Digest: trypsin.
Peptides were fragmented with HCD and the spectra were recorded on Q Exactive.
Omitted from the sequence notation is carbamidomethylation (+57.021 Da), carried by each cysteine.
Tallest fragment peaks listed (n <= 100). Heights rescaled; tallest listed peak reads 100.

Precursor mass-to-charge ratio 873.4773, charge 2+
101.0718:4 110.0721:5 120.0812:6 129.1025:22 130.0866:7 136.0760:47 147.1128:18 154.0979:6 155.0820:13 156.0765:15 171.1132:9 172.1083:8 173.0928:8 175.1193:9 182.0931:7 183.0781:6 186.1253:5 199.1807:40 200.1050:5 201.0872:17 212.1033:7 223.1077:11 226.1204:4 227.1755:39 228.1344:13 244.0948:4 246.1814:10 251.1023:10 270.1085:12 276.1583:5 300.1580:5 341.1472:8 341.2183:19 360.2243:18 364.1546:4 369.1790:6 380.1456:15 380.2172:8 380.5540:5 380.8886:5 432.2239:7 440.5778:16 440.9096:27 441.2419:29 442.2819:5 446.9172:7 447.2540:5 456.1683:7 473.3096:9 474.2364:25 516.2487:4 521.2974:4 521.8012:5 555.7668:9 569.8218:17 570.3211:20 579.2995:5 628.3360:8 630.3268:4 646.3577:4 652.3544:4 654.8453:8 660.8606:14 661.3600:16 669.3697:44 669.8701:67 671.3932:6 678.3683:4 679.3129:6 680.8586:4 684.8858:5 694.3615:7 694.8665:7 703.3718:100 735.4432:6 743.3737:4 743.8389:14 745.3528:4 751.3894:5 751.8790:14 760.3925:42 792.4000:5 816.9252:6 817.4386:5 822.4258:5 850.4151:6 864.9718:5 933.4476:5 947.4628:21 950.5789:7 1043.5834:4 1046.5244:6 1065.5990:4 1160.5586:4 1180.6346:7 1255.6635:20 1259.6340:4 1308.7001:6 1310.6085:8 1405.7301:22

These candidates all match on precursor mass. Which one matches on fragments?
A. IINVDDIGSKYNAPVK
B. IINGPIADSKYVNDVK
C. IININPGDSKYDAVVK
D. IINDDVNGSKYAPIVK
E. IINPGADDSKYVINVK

IINPGADDSKYVINVK, listed as E. Count of matched b and y ions: 8 for A, 8 for B, 8 for C, 8 for D and 16 for E.

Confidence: 99%
Matched peaks: 147.1128 [y1], 246.1814 [y2], 360.2243 [y3], 473.3096 [y4], 735.4432 [y6], 950.5789 [y8], 1065.5990 [y9], 1180.6346 [y10], 1308.7001 [y12], 654.8453 [y12++], 1405.7301 [y13], 703.3718 [y13++], 760.3925 [y14++], 816.9252 [y15++], 227.1755 [b2], 341.2183 [b3], 129.1025 [y1-H2O], 130.0866 [y1-NH3], 694.3615 [y13-H2O++], 694.8665 [y13-NH3++], 751.3894 [y14-H2O++], 751.8790 [y14-NH3++], 199.1807 [a2], 864.9718 [p-NH3++], 226.1204 [PGA internal], 244.0948 [GAD internal], 341.1472 [PGAD internal], 136.0760 [Imm-Y]
Probably co-isolated: SYELPDGQVITIGAER, charge 2, m/z 874.45; its peaks: 175.1193 [y1], 251.1023 [b2], 380.1456 [b3], 432.2239 [y4], 646.3577 [y6], 1043.5834 [y10], 1255.6635 [y12]